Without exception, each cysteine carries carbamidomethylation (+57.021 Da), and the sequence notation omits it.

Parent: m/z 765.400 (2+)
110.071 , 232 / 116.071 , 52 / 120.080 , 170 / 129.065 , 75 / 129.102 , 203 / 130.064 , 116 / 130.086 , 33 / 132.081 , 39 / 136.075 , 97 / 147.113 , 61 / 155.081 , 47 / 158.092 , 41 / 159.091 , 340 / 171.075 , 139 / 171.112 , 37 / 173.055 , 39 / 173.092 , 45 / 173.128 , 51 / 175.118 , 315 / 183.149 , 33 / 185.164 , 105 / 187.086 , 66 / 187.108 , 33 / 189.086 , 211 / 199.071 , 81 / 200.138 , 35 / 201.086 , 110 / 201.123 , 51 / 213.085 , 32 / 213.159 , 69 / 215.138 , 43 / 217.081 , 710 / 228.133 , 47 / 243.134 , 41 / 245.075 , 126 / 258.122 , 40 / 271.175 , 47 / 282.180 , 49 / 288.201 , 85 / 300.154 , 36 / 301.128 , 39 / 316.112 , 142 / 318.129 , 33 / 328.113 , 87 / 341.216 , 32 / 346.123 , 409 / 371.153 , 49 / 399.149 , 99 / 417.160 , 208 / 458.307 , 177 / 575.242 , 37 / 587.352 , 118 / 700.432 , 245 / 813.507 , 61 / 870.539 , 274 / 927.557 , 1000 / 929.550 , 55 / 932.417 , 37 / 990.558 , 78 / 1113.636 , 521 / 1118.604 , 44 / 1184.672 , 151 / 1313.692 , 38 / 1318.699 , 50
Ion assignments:
* 175.118 = y1 +R
* 288.201 = y2 +L
* 458.307 = y4 +AV
* 587.352 = y5 +E
* 700.432 = y6 +L
* 813.507 = y7 +I
* 870.539 = y8 +G
* 927.557 = y9 +G
* 1113.636 = y10 +W
* 1184.672 = y11 +A
* 217.081 = b2 +TD
* 346.123 = b3 +E
* 417.160 = b4 +A
* 158.092 = y1-NH3
* 271.175 = y2-NH3
* 199.071 = b2-H2O
* 328.113 = b3-H2O
* 399.149 = b4-H2O
* 189.086 = a2
* 318.129 = a3
* 171.112 = GI internal
* 173.092 = EA-CO internal
* 185.164 = VL-CO internal
* 201.086 = EA internal
* 213.159 = VL internal
* 215.138 = LE-CO internal
* 228.133 = GGI internal
* 243.134 = LE internal
* 245.075 = DE internal
* 258.122 = AW internal
* 300.154 = EAV internal
* 301.128 = WGG internal
* 316.112 = DEA internal
* 341.216 = GGIL internal
* 159.091 = imm. W
Proposed sequence: TDEAWGGILEAVLR (almost certain, 99%)
Elemental formula: C68H108N18O22
Explained intensity: 75%
Bonds covered: 11 of 13
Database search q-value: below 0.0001

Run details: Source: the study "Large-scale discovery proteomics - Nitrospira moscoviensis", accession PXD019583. The sample under study is from Nitrospira moscoviensis. The digest was prepared with trypsin. What were the spectra measured on? Q Exactive.